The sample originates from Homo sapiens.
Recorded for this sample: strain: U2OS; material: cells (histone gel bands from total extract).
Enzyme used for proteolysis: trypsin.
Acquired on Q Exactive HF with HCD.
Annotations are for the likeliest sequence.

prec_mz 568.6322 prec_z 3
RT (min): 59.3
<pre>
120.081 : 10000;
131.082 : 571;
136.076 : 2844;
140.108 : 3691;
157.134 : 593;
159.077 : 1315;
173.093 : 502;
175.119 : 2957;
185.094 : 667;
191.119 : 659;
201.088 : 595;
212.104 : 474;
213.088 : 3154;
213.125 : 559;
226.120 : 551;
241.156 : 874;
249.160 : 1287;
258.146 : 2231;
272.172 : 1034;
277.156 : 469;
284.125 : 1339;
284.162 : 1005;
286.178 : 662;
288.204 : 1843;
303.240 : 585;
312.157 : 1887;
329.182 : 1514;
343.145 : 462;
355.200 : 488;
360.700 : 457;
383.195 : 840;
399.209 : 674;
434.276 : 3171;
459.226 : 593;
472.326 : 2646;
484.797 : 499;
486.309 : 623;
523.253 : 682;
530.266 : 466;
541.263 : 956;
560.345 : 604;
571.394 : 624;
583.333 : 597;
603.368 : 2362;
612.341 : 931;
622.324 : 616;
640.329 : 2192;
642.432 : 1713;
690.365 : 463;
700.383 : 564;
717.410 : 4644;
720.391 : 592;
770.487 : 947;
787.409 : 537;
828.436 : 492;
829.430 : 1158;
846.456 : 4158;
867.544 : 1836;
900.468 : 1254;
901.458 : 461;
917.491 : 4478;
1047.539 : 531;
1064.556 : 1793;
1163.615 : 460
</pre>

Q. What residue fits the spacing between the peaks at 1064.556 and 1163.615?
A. The residue matching the gap of 99.059 is valine (V), residue mass 99.068.

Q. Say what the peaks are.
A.
175.119  y1 +R
288.204  y2 +L
472.326  y3 +K(prop)
603.368  y4 +M
717.410  y5 +N
846.456  y6 +E
917.491  y7 +A
1064.556  y8 +F
1163.615  y9 +V
159.077  b2 +TG
258.146  b3 +V
329.182  b4 +A
541.263  b6 +PD
640.329  b7 +V
787.409  b8 +F
700.383  y5-NH3
828.436  y6-H2O
829.430  y6-NH3
900.468  y7-NH3
1047.539  y8-NH3
523.253  b6-H2O
622.324  b7-H2O
131.082  a2
612.341  a7
173.093  AE-CO internal
185.094  PD-CO internal
201.088  AE internal
213.088  PD internal
284.125  APD internal
312.157  PDV internal
383.195  VAPD internal
459.226  PDVF internal
530.266  PDVFA internal
120.081  imm(F)

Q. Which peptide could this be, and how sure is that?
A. TGVAPDVFAENMK(prop)LR
Chance of being right: 90%

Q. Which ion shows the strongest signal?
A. m/z 120.081 is imm(F): the immonium ion of phenylalanine.